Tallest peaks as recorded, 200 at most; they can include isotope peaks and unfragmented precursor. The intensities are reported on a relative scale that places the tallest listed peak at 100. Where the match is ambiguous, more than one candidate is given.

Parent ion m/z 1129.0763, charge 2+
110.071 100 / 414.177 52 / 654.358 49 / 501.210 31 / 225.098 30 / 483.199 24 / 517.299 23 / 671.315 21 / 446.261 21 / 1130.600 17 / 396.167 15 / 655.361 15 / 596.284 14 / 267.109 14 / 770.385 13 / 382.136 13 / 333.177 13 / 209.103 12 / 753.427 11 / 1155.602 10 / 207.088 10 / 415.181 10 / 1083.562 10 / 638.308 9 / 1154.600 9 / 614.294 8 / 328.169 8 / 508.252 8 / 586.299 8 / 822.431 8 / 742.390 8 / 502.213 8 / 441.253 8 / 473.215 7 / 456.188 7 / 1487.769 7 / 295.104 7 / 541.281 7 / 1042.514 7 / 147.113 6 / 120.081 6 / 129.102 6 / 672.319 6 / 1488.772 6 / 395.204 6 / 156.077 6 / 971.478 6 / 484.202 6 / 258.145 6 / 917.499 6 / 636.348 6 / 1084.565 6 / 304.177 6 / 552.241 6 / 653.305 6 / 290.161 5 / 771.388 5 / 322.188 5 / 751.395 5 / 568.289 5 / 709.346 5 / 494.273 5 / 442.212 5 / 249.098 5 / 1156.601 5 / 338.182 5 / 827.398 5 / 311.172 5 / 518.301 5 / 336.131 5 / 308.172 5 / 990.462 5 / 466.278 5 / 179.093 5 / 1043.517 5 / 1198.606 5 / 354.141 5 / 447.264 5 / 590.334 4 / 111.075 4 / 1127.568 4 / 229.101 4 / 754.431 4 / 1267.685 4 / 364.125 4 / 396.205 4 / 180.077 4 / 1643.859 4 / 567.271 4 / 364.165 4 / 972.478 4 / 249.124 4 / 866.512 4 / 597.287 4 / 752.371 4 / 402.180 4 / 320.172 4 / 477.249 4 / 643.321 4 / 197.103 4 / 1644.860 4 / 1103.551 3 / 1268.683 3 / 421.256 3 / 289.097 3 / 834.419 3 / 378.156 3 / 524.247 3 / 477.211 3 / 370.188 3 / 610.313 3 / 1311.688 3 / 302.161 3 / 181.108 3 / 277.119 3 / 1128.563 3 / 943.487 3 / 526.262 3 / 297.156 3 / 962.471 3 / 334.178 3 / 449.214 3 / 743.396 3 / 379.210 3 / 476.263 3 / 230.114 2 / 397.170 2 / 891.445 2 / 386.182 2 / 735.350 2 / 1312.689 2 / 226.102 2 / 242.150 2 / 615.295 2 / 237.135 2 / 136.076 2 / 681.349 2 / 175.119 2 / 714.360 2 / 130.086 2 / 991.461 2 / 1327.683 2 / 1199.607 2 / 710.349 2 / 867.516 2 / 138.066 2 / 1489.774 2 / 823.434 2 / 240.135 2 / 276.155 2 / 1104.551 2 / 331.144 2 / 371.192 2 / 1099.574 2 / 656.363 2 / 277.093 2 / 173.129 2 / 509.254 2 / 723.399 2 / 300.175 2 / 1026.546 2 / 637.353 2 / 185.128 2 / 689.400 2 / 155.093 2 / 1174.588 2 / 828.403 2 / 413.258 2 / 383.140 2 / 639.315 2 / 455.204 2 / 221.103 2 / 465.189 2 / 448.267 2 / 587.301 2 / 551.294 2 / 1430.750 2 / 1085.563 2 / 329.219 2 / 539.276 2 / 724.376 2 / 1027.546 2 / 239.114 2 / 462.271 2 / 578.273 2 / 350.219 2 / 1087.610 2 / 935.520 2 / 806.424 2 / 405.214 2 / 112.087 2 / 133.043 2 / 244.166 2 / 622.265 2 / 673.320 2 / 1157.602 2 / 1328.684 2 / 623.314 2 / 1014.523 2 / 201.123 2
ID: FEHSLGVGYLAGC[Carbamidomethyl]LVHALGEK
Confidence in the match: confident
Error: +0.9 ppm
Explained intensity: 71%
Cleavages seen: 19 of 20
Residues the ladder does not order: F1-E2
Peaks accounted for: 110.071 is imm H, 414.177 is b3, 654.358 is y6, 501.210 is b4, 225.098 is internal HS, 483.199 is b4-H2O, 517.299 is y5, 671.315 is b6, 446.261 is y4, 396.167 is b3-H2O, 655.361 is y6 13C, 596.284 is b5-H2O, 267.109 is internal EH, 770.385 is b7, 333.177 is y3, 209.103 is internal HA, 753.427 is y7, 1155.602 is y11 13C, 207.088 is internal HS-H2O, 415.181 is b3 13C, 1083.562 is y10, 1154.600 is y11, 614.294 is b5, 586.299 is a5, 822.431 is y16++, 742.390 is a7, 502.213 is b4 13C, 473.215 is a4, 1487.769 is y14, 147.113 is y1, 120.081 is imm F, 129.102 is y1-H2O, 672.319 is b6 13C, 1488.772 is y14 13C, 395.204 is internal HSLG, 484.202 is b4-H2O 13C, 258.145 is y2-H2O, 636.348 is y6-H2O, 1084.565 is y10 13C, 653.305 is b6-H2O, 771.388 is b7 13C, 322.188 is internal HAL, 249.098 is internal EH-H2O, 1156.601 is y11 13C2, 338.182 is internal HSL, 827.398 is b8, 518.301 is y5 13C, 336.131 is internal EHS-H2O, 308.172 is internal VHA, 990.462 is b9, 354.141 is internal EHS, 447.264 is y4 13C, 111.075 is imm H 13C, 754.431 is y7 13C, 1267.685 is y12, 1643.859 is y16, 249.124 is a2, 866.512 is y8, 597.287 is b5-H2O 13C, 752.371 is b7-H2O, 402.180 is internal LAGC[Carbamidomethyl], 320.172 is internal HSL-H2O, 643.321 is a6, 197.103 is internal HS-CO, 1644.860 is y16 13C, 1103.551 is b10, 1268.683 is y12 13C, 421.256 is internal LVHA, 289.097 is internal AGC[Carbamidomethyl], 181.108 is internal HA-CO, 277.119 is b2, 962.471 is a9, 334.178 is internal GYL, 743.396 is a7 13C, 379.210 is internal HALG, 397.170 is b3-H2O 13C, 386.182 is a3, 226.102 is internal HS 13C, 242.150 is internal LAG, 615.295 is b5 13C, 237.135 is internal VH, 136.076 is imm Y, 130.086 is y1-NH3, 991.461 is b9 13C, 867.516 is y8 13C, 1489.774 is y14 13C2, 276.155 is y2, 1104.551 is b10 13C, 331.144 is internal GC[Carbamidomethyl]L, 371.192 is internal ALGE, 656.363 is y6 13C2, 173.129 is internal SL-CO, 1026.546 is y9, 637.353 is y6-H2O 13C, 185.128 is internal LA, 1174.588 is b11, 828.403 is b8 13C, 448.267 is y4 13C2, 587.301 is a5 13C, 1430.750 is y13, 1085.563 is y10 13C2, 1027.546 is y9 13C, 239.114 is internal EH-CO, 350.219 is internal LVH, 405.214 is internal GYLA, 133.043 is imm C(cam), 673.320 is b6 13C2, 1157.602 is y11 13C3, 201.123 is internal SL

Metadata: Species of origin: Homo sapiens. Recorded for this sample: clinical group: histologically normal; time: adult; material: CD4+ T cells; extract: basic reversed-phase peptide fractionation; method: basic reversed-phase fractionation, LTQ Orbitrap Velos; fraction: 02. Proteins were proteolysed with trypsin. The data were collected using HCD fragmentation.